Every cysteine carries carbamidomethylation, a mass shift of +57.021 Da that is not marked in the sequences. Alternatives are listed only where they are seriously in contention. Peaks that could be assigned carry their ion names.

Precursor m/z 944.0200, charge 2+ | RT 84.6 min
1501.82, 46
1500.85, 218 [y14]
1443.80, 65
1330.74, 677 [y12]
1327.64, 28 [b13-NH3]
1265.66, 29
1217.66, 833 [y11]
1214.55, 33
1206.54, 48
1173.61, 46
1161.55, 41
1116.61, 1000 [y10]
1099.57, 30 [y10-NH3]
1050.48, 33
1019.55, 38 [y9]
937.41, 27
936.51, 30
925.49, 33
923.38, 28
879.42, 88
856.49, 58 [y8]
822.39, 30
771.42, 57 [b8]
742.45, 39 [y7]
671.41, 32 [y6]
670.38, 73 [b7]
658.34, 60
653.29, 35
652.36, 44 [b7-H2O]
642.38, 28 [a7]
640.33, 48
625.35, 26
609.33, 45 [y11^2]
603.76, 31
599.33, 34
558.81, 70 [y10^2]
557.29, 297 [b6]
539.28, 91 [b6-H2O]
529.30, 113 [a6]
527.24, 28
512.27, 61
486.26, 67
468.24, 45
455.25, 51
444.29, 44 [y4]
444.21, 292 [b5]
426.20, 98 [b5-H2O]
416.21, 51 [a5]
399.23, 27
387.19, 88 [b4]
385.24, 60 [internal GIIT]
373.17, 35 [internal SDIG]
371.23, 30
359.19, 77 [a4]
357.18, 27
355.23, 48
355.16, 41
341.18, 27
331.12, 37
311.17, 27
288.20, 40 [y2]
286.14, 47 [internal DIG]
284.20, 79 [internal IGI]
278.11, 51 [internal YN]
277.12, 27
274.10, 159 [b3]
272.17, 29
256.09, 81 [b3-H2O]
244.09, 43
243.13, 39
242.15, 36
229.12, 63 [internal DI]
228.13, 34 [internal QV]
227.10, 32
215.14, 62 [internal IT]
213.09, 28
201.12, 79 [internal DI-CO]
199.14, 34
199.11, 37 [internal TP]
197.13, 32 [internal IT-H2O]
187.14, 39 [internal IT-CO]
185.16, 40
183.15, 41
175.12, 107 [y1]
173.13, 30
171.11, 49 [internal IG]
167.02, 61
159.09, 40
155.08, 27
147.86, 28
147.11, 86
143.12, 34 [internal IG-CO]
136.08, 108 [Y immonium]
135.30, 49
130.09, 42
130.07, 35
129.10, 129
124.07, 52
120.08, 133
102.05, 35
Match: ASDIGIITPYNAQVGVLR
Match confidence: very high
Formula: C84H139N23O26 | Calculated mass: 1886.0262 Da | Precursor mass error: -0.4 ppm | Cleavages seen: 13 of 17 | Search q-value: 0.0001 | Observed mass: 1886.025 Da | Order not shown by the fragments: A1-D3, Q13-V14, G15-V16

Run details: Material from Marchantia polymorpha was analysed. Experimental condition: run type: fraction series; material: thallus with rhizoids; pooled conditions: Tak-1, Tak-2, Mpfer-1, Mpmri-1; extract: strong cation exchange fractionation; fraction: SCX fraction 7. The protease here was trypsin. The instrument was Q Exactive Plus, and the fragmentation method was HCD.